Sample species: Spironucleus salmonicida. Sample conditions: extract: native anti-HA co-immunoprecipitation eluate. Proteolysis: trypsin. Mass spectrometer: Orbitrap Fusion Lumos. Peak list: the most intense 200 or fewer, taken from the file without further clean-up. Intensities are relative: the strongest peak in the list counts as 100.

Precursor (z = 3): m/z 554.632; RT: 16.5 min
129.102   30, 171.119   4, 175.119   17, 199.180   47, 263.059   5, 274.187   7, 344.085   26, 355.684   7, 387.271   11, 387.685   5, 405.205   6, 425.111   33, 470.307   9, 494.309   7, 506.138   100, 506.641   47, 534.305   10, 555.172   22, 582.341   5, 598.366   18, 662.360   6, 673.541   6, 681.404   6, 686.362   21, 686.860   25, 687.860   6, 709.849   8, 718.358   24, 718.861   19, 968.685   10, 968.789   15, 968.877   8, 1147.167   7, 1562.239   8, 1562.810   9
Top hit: IIKQQGANM[Oxidation]QM[Oxidation]LVR, 99%
Mods: oxidation on M9 and oxidation on M11 | Formula: C69H124N22O21S2 | Matched intensity: 38% | Taxon: Spironucleus salmonicida | Order not shown by the fragments: K3-N8
Marked peaks:
- 199.18: a2
- 686.86: y12-64^2 isotope
- 718.36: y12^2
- 686.36: y12-64^2
- 718.86: y12^2 isotope
- 598.37: y5-64
- 175.12: y1
- 387.27: y3
- 534.31: y4
- 470.31: y4-64
- 709.85: y12-17^2
- 274.19: y2
- 662.36: y5
- 405.21: y6^2